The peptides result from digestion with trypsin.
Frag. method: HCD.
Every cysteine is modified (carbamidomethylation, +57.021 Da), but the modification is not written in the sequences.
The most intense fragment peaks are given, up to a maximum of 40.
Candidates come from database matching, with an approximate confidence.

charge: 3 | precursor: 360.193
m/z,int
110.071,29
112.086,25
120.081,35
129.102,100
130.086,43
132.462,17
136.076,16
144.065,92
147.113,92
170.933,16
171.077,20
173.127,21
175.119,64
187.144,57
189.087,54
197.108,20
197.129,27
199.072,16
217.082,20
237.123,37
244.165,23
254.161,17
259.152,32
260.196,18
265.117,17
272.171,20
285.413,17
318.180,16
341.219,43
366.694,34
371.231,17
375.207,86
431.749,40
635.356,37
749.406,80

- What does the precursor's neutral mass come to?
  The value is 1077.557 Da, the product of (m/z − 1.00728) and 3.

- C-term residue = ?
  Lysine, symbol K.

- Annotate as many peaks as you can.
  y1 +K 147.113, y5 635.356, y6 +N 749.406, y6(2+) 375.207, y7(2+) +I 431.749, b2 +DT 217.082, y1-18 129.102, y1-17 130.086, y6-17(2+) 366.694, b2-18 199.072, a2 189.087, imm. R-17 112.086, imm. F 120.081

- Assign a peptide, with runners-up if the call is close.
  DTINGRFQK, probability 0.99

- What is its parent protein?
  Spectrin alpha chain, non-erythrocytic 1 (SPTAN1, Q13813, Homo sapiens), residues 1740 to 1748 (other genes whose proteins hold it: 1).